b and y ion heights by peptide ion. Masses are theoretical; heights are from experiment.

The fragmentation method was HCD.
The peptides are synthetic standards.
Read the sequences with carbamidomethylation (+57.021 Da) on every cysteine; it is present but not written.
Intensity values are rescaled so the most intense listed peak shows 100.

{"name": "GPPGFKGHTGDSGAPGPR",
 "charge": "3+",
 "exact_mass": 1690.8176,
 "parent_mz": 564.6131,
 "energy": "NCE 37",
 "ms2": [[155.081, 100, "b2"], [175.119, 6, "y1"], [213.627, 5, "y4++"], [252.134, 5, "b3"], [272.172, 3, "y2"], [309.156, 3, "b4"], [329.193, 5, "y3"], [389.703, 1, "b8++"], [426.246, 45, "y4"], [456.224, 3, "b5"], [497.283, 5, "y5"], [526.249, 9, "y11++"], [554.305, 17, "y6"], [554.760, 7, "y12++"], [618.808, 24, "y13++"], [641.337, 66, "y7"], [692.342, 12, "y14++"], [720.853, 22, "y15++"], [756.363, 13, "y8"], [769.379, 100, "y16++"], [778.399, 3, "b8"], [813.385, 49, "y9"], [914.433, 47, "y10"], [1051.492, 22, "y11"], [1108.513, 55, "y12"], [1236.608, 4, "y13"]]}

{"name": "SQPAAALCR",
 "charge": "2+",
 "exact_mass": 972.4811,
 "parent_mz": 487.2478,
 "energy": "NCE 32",
 "ms2": [[175.119, 3, "y1"], [216.098, 29, "b2"], [335.150, 2, "y2"], [379.703, 46, "y7++"], [448.234, 5, "y3"], [519.271, 9, "y4"], [590.308, 26, "y5"], [661.345, 20, "y6"], [758.398, 100, "y7"]]}

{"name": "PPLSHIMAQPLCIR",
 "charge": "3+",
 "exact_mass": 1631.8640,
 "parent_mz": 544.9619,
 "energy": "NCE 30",
 "ms2": [[175.119, 5, "y1"], [266.648, 8, "b5++"], [288.203, 2, "y2"], [308.197, 2, "b3"], [323.190, 19, "b6++"], [329.689, 18, "y5++"], [388.710, 18, "b7++"], [424.228, 16, "b8++"], [448.234, 9, "y3"], [488.258, 13, "b9++"], [532.288, 34, "b5"], [561.318, 9, "y4"], [645.372, 18, "b6"], [658.370, 100, "y5"], [663.344, 3, "y11++"], [768.413, 9, "y13++"], [776.412, 7, "b7"], [786.429, 13, "y6"], [847.449, 15, "b8"], [857.466, 21, "y7"], [975.508, 6, "b9"], [988.507, 13, "y8"], [1101.591, 2, "y9"]]}

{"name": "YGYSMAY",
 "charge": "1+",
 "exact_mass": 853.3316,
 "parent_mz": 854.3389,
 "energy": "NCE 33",
 "ms2": [[182.081, 47, "y1"], [221.092, 96, "b2"], [253.118, 100, "y2"], [384.155, 91, "b3"], [471.187, 78, "b4"], [602.228, 17, "b5"], [673.265, 14, "b6"]]}

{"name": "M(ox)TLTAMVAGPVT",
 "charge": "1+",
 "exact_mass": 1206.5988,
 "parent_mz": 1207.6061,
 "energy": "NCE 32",
 "ms2": [[249.090, 100, "b2"], [316.187, 33, "y3"], [362.174, 60, "b3"], [373.208, 42, "y4"], [463.222, 39, "b4"], [534.259, 64, "b5"], [665.300, 53, "b6"], [764.368, 31, "b7"]]}

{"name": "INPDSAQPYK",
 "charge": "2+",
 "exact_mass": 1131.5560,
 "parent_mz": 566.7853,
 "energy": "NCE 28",
 "ms2": [[147.113, 4, "y1"], [228.134, 32, "b2"], [310.176, 1, "y2"], [407.229, 21, "y3"], [453.222, 93, "y8++"], [510.243, 7, "y9++"], [535.287, 3, "y4"], [606.325, 3, "y5"], [693.357, 15, "y6"], [808.384, 12, "y7"], [905.436, 100, "y8"], [1019.479, 5, "y9"]]}

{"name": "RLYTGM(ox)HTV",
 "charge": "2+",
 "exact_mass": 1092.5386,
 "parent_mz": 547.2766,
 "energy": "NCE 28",
 "ms2": [[110.071, 18, "imm. H"], [219.134, 18, "y2"], [270.192, 1, "b2"], [356.193, 11, "y3"], [369.684, 2, "b6++"], [433.256, 3, "b3"], [438.213, 57, "b7++"], [488.737, 100, "b8++"], [503.228, 1, "y4"], [534.303, 3, "b4"], [560.250, 2, "y5"], [591.325, 6, "b5"], [661.297, 2, "y6"], [738.360, 38, "b6"], [824.361, 1, "y7"], [875.419, 18, "b7"]]}

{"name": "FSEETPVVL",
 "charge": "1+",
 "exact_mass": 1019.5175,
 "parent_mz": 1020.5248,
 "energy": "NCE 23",
 "ms2": [[231.170, 3, "y2"], [427.292, 100, "y4"], [528.339, 9, "y5"], [594.241, 24, "b5"], [691.293, 4, "b6"], [790.362, 30, "b7"], [889.430, 65, "b8"]]}